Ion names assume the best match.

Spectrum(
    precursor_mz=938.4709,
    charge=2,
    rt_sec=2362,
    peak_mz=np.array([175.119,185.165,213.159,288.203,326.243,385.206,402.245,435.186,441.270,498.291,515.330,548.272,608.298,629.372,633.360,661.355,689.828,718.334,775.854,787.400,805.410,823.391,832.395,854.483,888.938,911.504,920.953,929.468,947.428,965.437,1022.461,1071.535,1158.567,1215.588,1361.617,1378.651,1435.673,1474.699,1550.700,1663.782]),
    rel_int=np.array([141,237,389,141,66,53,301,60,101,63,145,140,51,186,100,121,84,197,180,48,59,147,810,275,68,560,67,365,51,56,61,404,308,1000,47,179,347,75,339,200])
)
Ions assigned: 175.119 is y1, 185.165 is a2, 213.159 is b2, 288.203 is y2, 326.243 is b3, 402.245 is y3, 441.270 is b4, 498.291 is b5, 515.330 is y4, 608.298 is y11^2, 629.372 is y5, 633.360 is a6, 661.355 is b6, 689.828 is y12^2, 718.334 is y13^2, 775.854 is y14^2, 787.400 is b8-H2O, 805.410 is b8, 823.391 is y15-H2O^2, 832.395 is y15^2, 854.483 is y7, 888.938 is y16^2, 911.504 is y8, 929.468 is precursor-H2O^2, 947.428 is b9-H2O, 965.437 is b9, 1022.461 is b10, 1071.535 is y9, 1158.567 is y10, 1215.588 is y11, 1361.617 is b13, 1378.651 is y12, 1435.673 is y13, 1474.699 is b14, 1550.700 is y14, 1663.782 is y15
Peptide candidates:
1. VILDGYGSC(+57.02)GPQNLNLR | almost certain, 99%
Precursor error: -1.9 ppm
Explained intensity: 96%
Bond coverage: 15 of 16
Order not fixed by the main ion series: P11-Q12

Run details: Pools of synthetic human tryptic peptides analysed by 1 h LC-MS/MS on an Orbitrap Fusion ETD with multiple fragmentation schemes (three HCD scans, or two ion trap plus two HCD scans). Recorded for this sample: run type: standard. Fragmentation method: HCD. No biological sample was used; the peptides were synthesised.